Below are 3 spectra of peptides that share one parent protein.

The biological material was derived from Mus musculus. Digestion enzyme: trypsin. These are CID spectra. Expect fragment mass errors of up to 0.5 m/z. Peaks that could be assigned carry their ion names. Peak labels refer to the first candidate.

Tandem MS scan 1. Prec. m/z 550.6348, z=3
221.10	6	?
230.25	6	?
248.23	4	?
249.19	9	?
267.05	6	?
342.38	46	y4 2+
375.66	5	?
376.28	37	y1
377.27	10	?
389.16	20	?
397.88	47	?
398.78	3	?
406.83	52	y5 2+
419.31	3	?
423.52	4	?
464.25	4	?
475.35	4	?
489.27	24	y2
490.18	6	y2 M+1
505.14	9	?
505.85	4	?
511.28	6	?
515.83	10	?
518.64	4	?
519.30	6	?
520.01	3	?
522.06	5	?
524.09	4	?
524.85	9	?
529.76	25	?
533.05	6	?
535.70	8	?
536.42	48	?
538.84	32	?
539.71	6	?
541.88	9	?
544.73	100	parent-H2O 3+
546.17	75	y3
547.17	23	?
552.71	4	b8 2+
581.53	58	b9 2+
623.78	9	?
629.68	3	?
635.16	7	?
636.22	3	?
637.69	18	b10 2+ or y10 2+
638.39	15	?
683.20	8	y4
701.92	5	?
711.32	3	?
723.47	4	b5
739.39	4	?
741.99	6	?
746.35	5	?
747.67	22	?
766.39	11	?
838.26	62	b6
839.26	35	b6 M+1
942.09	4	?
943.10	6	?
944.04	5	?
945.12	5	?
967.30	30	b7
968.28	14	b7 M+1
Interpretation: (tmt)-FSTGTDEHGLK(tmt) - very strong

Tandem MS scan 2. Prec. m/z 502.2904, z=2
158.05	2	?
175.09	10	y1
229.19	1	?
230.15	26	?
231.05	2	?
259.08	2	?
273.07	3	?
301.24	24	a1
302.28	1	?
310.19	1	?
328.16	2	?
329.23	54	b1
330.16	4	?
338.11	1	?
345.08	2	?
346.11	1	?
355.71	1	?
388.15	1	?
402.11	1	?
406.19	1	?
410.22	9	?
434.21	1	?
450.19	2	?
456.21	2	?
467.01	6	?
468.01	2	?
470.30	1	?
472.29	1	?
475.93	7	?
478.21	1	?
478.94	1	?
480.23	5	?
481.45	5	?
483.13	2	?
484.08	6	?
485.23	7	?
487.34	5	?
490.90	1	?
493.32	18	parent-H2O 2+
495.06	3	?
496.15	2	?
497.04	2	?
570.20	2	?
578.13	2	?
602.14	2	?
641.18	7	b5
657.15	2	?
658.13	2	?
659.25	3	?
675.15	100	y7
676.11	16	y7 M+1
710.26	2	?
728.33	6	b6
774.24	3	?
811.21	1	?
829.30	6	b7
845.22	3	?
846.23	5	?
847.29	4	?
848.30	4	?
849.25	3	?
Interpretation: (tmt)-VPGSASTR - very strong

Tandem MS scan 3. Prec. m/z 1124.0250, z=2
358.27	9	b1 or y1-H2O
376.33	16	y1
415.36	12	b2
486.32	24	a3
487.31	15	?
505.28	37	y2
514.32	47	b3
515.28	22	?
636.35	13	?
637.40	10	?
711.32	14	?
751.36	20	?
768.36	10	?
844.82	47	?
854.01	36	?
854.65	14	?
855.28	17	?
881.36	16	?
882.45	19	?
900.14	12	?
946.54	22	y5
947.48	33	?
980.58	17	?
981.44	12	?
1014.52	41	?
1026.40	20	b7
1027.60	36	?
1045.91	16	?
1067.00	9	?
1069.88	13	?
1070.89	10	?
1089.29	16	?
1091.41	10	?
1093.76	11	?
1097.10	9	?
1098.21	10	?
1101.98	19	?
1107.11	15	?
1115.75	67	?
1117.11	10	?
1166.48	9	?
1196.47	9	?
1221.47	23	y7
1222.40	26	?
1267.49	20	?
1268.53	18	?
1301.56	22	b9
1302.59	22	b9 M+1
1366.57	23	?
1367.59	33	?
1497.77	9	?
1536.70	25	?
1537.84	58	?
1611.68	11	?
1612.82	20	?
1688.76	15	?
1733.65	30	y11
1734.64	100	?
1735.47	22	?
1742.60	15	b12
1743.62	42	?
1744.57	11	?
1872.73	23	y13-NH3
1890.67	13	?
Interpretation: (tmt)-QGVPNWDC(cam)DYYDEK(tmt) - very strong

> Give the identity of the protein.
Methionine--tRNA ligase, mitochondrial (Mars2, Q499X9).

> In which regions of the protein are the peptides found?
VPGSASTR (73-80), FSTGTDEHGLK (81-91), QGVPNWDCDYYDEK (370-383).

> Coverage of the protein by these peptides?
The coverage comes to 33 of 586 residues, or 6%.